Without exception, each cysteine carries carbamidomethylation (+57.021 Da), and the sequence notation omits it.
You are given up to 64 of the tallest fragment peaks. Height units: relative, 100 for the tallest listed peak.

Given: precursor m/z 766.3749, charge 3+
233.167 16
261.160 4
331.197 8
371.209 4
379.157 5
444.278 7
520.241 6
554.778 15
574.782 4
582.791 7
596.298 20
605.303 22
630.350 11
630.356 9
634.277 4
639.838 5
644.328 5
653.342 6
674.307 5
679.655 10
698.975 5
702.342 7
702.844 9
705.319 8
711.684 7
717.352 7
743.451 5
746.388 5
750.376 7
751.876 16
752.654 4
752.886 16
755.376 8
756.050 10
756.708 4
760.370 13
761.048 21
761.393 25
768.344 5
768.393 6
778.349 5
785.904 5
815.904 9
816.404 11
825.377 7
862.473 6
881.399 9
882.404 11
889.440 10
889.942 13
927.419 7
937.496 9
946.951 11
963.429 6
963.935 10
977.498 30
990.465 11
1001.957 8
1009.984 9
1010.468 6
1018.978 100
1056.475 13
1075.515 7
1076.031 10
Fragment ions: y3 331.20 | y4 444.28 | y6 630.35 | y9 937.50 | y13(2+) 702.34 | y14(2+) 751.88 | y15(2+) 815.90 | y16(2+) 889.44 | y17(2+) 946.95 | y18(2+) 990.47 | y19(2+) 1018.98 | y19(3+) 679.66 | y20(2+) 1075.52 | y20(3+) 717.35 | b2 261.16 | b5 520.24 | b17(2+) 927.42 | y8-18 862.47 | y19-18(2+) 1009.98 | y19-17(2+) 1010.47 | b15-18(2+) 825.38 | a2 233.17 | p-18(3+) 760.37 | y13(2+)+i 702.84 | y15(2+)+i 816.40 | y16(2+)+i 889.94
Best hit: FLGSDFQVESSYGHIADLPSK
Assignment confidence: 0.99
Modifications: none
Calculated monoisotopic mass: 2296.1012 Da
Mass error: +0.7 ppm
Explained intensity: 48%
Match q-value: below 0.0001
From protein: DNA topoisomerase 1 (topA, A0A444W1P6)
Protein positions: 27-47
Order not shown by the fragments: E9-Y12, G13-I15, A16-D17, P19-K21

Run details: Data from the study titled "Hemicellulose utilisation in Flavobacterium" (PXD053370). Biological source: Flavobacterium sp. F52. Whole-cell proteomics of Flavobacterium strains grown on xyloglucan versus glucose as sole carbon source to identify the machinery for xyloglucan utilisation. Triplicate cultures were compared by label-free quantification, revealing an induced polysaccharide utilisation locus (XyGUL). Sample conditions: material: whole cells; medium: minimal A medium with glucose. The proteins were cleaved with trypsin. MS used: Orbitrap Fusion.